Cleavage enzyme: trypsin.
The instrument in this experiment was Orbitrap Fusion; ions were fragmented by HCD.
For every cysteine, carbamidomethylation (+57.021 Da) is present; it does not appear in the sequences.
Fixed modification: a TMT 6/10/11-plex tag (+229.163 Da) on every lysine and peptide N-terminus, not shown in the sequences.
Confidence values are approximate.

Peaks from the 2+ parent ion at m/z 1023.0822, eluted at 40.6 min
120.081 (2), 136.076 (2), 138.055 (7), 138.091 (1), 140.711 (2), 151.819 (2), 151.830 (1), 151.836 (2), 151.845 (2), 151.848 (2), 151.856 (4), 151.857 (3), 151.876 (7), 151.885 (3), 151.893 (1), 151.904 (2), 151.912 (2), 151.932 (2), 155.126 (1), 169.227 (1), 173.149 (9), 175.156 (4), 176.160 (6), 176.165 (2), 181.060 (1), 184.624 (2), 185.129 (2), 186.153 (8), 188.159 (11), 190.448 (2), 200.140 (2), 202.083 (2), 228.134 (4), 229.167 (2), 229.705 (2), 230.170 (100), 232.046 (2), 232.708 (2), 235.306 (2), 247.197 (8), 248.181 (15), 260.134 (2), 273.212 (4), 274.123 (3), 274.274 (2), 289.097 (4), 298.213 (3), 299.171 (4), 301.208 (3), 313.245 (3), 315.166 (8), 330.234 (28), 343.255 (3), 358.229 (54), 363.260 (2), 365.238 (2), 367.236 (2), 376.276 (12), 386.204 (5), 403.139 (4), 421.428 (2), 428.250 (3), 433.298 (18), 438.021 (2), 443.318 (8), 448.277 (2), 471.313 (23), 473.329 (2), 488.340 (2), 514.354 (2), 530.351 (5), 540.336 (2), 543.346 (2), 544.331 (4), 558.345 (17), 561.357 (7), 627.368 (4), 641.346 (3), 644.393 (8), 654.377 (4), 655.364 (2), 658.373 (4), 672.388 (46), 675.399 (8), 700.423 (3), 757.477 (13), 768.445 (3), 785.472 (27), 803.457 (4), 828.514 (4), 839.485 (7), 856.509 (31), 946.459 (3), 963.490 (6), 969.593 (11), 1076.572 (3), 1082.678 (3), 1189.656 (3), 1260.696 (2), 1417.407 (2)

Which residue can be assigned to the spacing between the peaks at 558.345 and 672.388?
Measured gap 114.043 versus residue mass 114.043: a match to asparagine (N).

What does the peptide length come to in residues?
14 residues long.

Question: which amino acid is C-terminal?
Residue: lysine (K).

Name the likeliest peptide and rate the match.
QLSNLALLCQNQGK (almost certain, 99%)

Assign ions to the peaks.
185.13 int LA, 200.14 int NL-CO, 202.08 int SN, 228.13 int NL, 230.17 intact tag, 274.12 int LC, 289.10 int CQ, 298.21 int LAL, 299.17 int NLA, 315.17 int LSN, 330.23 a1, 358.23 b1, 376.28 y1, 386.20 int SNLA, 403.14 int CQN, 428.25 int LSNL, 433.30 y2, 443.32 a2, 471.31 b2, 530.35 a3, 540.34 b3-H2O, 543.35 y3-H2O, 544.33 y3-NH3, 558.35 b3, 561.36 y3, 644.39 a4, 654.38 b4-H2O, 655.36 b4-NH3, 658.37 y4-NH3, 672.39 b4, 675.40 y4, 757.48 a5, 768.45 b5-NH3, 785.47 b5, 803.46 y5, 828.51 a6, 839.49 b6-NH3, 856.51 b6, 946.46 y6-NH3, 963.49 y6, 969.59 b7, 1076.57 y7, 1082.68 b8, 1189.66 y8, 1260.70 y9

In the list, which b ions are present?
b1, b2, b3, b4, b5, b6, b7 and b8.

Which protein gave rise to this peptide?
Kinesin light chain (Klc2, A0A8I5Y868), residues 396 to 409.